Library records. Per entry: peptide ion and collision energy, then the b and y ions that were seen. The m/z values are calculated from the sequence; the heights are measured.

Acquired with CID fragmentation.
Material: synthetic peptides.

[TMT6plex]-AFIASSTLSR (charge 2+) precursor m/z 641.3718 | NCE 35
262.151 , 4 (y(2))
301.207 , 54 (b(1))
375.235 , 5 (y(3))
448.276 , 70 (b(2))
476.283 , 7 (y(4))
561.360 , 68 (b(3))
563.315 , 14 (y(5))
650.347 , 24 (y(6))
719.429 , 34 (b(5))
721.384 , 83 (y(7))
806.461 , 17 (b(6))
834.468 , 68 (y(8))
907.509 , 35 (b(7))
981.536 , 100 (y(9))
1020.593 , 17 (b(8))
1107.625 , 30 (b(9))

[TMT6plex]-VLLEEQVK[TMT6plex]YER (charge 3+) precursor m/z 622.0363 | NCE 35
329.239 , 15 (b(1))
412.745 , 2 (y(4)(2+))
442.323 , 14 (b(2))
467.225 , 6 (y(3))
526.309 , 51 (y(6)(2+))
555.407 , 17 (b(3))
590.830 , 74 (y(7)(2+))
655.351 , 8 (y(8)(2+))
684.449 , 43 (b(4))
711.893 , 18 (y(9)(2+))
768.435 , 52 (y(10)(2+))
780.974 , 15 (b(9)(2+))
813.492 , 25 (b(5))
824.483 , 5 (y(4))
845.495 , 100 (b(10)(2+))
923.551 , 3 (y(5))
941.551 , 8 (b(6))

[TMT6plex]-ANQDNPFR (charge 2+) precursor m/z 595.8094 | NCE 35
175.119 , 2 (y(1))
301.207 , 3 (b(1))
415.250 , 3 (b(2))
419.240 , 6 (y(3))
533.283 , 93 (y(4))
543.309 , 4 (b(3))
648.310 , 1 (y(5))
658.336 , 100 (b(4))
772.379 , 26 (b(5))
776.369 , 2 (y(6))
869.431 , 1 (b(6))
890.411 , 5 (y(7))
1016.500 , 9 (b(7))

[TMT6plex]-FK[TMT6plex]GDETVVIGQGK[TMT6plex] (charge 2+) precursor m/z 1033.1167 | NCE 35
376.276 , 8 (y(1))
377.239 , 3 (b(1))
433.297 , 21 (y(2))
561.356 , 8 (y(3))
568.821 , 4 (b(6)(2+))
618.377 , 82 (y(4))
667.890 , 12 (b(8)(2+))
724.432 , 5 (b(9)(2+))
731.461 , 46 (y(5))
734.497 , 19 (b(2))
752.942 , 2 (b(10)(2+))
791.518 , 5 (b(3))
816.972 , 4 (b(11)(2+))
830.530 , 38 (y(6))
845.482 , 20 (b(12)(2+))
906.545 , 100 (b(4))
929.598 , 11 (y(7))
1035.588 , 3 (b(5))
1136.635 , 14 (b(6))
1159.688 , 54 (y(9))
1235.704 , 32 (b(7))
1274.715 , 5 (y(10))
1331.737 , 18 (y(11))
1334.772 , 44 (b(8))
1447.856 , 39 (b(9))
1504.878 , 6 (b(10))
1632.936 , 11 (b(11))
1688.995 , 5 (y(12))
1689.958 , 8 (b(12))

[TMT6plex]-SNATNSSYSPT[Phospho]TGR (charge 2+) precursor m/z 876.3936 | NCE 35
317.202 , 4 (b(1))
333.188 , 43 (y(3))
431.245 , 9 (b(2))
474.695 , 6 (y(8)(2+))
502.282 , 16 (b(3))
514.202 , 17 (y(4))
518.211 , 1 (y(9)(2+))
575.232 , 5 (y(10)(2+))
603.330 , 14 (b(4))
611.255 , 27 (y(5))
625.756 , 2 (y(11)(2+))
661.275 , 5 (y(12)(2+))
698.287 , 20 (y(6))
717.373 , 33 (b(5))
718.296 , 26 (y(13)(2+))
804.405 , 23 (b(6))
861.350 , 19 (y(7))
891.437 , 17 (b(7))
948.382 , 7 (y(8))
1035.414 , 23 (y(9))
1054.500 , 38 (b(8))
1141.532 , 78 (b(9))
1149.457 , 7 (y(10))
1238.585 , 4 (b(10))
1250.505 , 6 (y(11))
1321.542 , 100 (y(12))
1419.599 , 5 (b(11))
1435.585 , 5 (y(13))
1520.647 , 3 (b(12))
1577.668 , 4 (b(13))

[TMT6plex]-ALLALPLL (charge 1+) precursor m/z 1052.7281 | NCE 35
301.207 , 3 (b(1))
414.291 , 16 (b(2))
527.375 , 2 (b(3))
598.413 , 70 (b(4))
711.497 , 100 (b(5))
752.528 , 1 (y(7))
808.549 , 2 (b(6))
921.633 , 4 (b(7))

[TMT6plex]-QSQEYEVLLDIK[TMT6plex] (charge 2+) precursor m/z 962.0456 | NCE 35
376.276 , 46 (y(1))
445.261 , 1 (b(2))
489.360 , 5 (y(2))
573.319 , 1 (b(3))
604.387 , 2 (y(3))
611.368 , 2 (y(8)(2+))
675.890 , 4 (y(9)(2+))
702.362 , 4 (b(4))
717.471 , 5 (y(4))
783.435 , 1 (y(11)(2+))
830.555 , 13 (y(5))
865.425 , 4 (b(5))
929.623 , 100 (y(6))
994.468 , 1 (b(6))
1058.666 , 2 (y(7))
1093.536 , 3 (b(7))
1206.620 , 2 (b(8))
1221.729 , 2 (y(8))
1319.704 , 2 (b(9))
1434.731 , 1 (b(10))
1547.815 , 24 (b(11))
1565.862 , 8 (y(11))

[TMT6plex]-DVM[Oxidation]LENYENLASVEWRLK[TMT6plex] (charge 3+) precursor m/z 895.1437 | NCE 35
376.276 , 67 (y(1))
416.274 , 67 (y(4)(2+))
444.266 , 33 (b(2))
722.927 , 67 (y(10)(2+))
787.449 , 67 (y(11)(2+))
831.540 , 67 (y(4))
868.980 , 100 (y(12)(2+))
926.002 , 67 (y(13)(2+))
960.583 , 33 (y(5))
1098.036 , 33 (b(16)(2+))
1120.583 , 67 (y(16)(2+))
1146.683 , 33 (y(7))
1154.578 , 67 (b(17)(2+))
1170.117 , 33 (y(17)(2+))

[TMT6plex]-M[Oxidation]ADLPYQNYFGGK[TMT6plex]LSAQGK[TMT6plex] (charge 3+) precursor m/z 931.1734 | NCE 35
376.276 , 5 (y(1))
377.206 , 3 (b(1))
433.297 , 8 (y(2))
448.243 , 1 (b(2))
561.356 , 7 (y(3))
563.270 , 22 (b(3))
595.387 , 3 (y(7)(2+))
623.898 , 5 (y(8)(2+))
632.393 , 7 (y(4))
652.409 , 14 (y(9)(2+))
676.354 , 14 (b(4))
719.425 , 18 (y(5))
725.943 , 14 (y(10)(2+))
807.474 , 11 (y(11)(2+))
832.509 , 13 (y(6))
864.496 , 14 (y(12)(2+))
936.470 , 2 (b(6))
980.506 , 12 (b(13)(2+))
1010.057 , 8 (y(14)(2+))
1037.048 , 4 (b(14)(2+))
1058.583 , 78 (y(15)(2+))
1064.528 , 3 (b(7))
1080.564 , 4 (b(15)(2+))
1115.125 , 100 (y(16)(2+))
1116.082 , 65 (b(16)(2+))
1172.639 , 13 (y(17)(2+))
1178.571 , 4 (b(8))
1180.111 , 8 (b(17)(2+))
1189.767 , 2 (y(7))
1208.157 , 18 (y(18)(2+))
1208.622 , 12 (b(18)(2+))
1246.788 , 3 (y(8))
1303.810 , 12 (y(9))
1341.635 , 2 (b(9))
1450.878 , 7 (y(10))
1488.703 , 2 (b(10))
1613.942 , 1 (y(11))
1727.984 , 1 (y(12))

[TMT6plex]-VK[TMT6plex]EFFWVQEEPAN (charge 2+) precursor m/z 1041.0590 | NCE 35
301.151 , 1 (y(3))
648.381 , 4 (b(6)(2+))
687.294 , 1 (y(6))
697.915 , 8 (b(7)(2+))
761.945 , 12 (b(8)(2+))
786.363 , 2 (y(7))
815.539 , 3 (b(3))
826.466 , 24 (b(9)(2+))
876.943 , 3 (y(12)(2+))
890.987 , 100 (b(10)(2+))
939.514 , 7 (b(11)(2+))
962.608 , 4 (b(4))
972.442 , 2 (y(8))
975.032 , 19 (b(12)(2+))
1109.676 , 4 (b(5))
1295.755 , 5 (b(6))
1394.824 , 8 (b(7))
1395.622 , 9 (y(11))
1522.882 , 3 (b(8))
1651.925 , 2 (b(9))
1780.967 , 7 (b(10))

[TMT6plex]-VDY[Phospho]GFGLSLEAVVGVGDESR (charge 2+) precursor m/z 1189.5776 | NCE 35
391.194 , 22 (y(3))
444.266 , 47 (b(2))
506.221 , 5 (y(4))
559.278 , 2 (y(11)(2+))
563.242 , 39 (y(5))
615.820 , 1 (y(12)(2+))
659.336 , 6 (y(13)(2+))
662.310 , 17 (y(6))
687.295 , 16 (b(3))
715.878 , 6 (y(14)(2+))
719.332 , 100 (y(7))
744.317 , 13 (b(4))
817.923 , 4 (y(16)(2+))
818.400 , 86 (y(8))
846.434 , 9 (y(17)(2+))
891.385 , 38 (b(5))
917.469 , 55 (y(9))
948.407 , 30 (b(6))
967.948 , 11 (y(18)(2+))
988.506 , 88 (y(10))
1025.462 , 14 (y(19)(2+))
1061.491 , 74 (b(7))
1117.548 , 67 (y(11))
1148.523 , 44 (b(8))
1230.632 , 38 (y(12))
1261.607 , 15 (b(9))
1317.664 , 62 (y(13))
1390.649 , 62 (b(10))
1430.749 , 15 (y(14))
1461.686 , 42 (b(11))
1487.770 , 41 (y(15))
1560.755 , 67 (b(12))
1634.838 , 7 (y(16))
1659.823 , 72 (b(13))
1691.860 , 17 (y(17))
1716.845 , 15 (b(14))
1815.913 , 39 (b(15))
1872.935 , 6 (b(16))
1934.890 , 34 (y(18))
1987.962 , 25 (b(17))

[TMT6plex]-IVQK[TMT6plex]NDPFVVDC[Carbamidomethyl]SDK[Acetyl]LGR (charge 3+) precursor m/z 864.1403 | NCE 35
343.254 , 4 (b(1))
442.323 , 2 (b(2))
464.323 , 2 (b(4)(2+))
515.330 , 8 (y(4))
521.345 , 2 (b(5)(2+))
570.381 , 5 (b(3))
578.858 , 100 (b(6)(2+))
627.385 , 1 (b(7)(2+))
700.919 , 8 (b(8)(2+))
717.389 , 2 (y(6))
750.453 , 10 (b(9)(2+))
799.987 , 3 (b(10)(2+))
832.391 , 4 (y(14)(2+))
877.420 , 10 (y(7))
927.639 , 3 (b(4))
937.516 , 1 (b(12)(2+))
992.447 , 5 (y(8))
1011.020 , 2 (y(15)(2+))
1038.545 , 10 (b(14)(2+))
1041.682 , 1 (b(5))
1075.049 , 1 (y(16)(2+))
1091.515 , 6 (y(9))
1123.598 , 2 (b(15)(2+))
1124.583 , 6 (y(17)(2+))
1156.709 , 4 (b(6))
1180.140 , 1 (b(16)(2+))
1190.583 , 2 (y(10))
1208.651 , 2 (b(17)(2+))
1434.705 , 43 (y(12))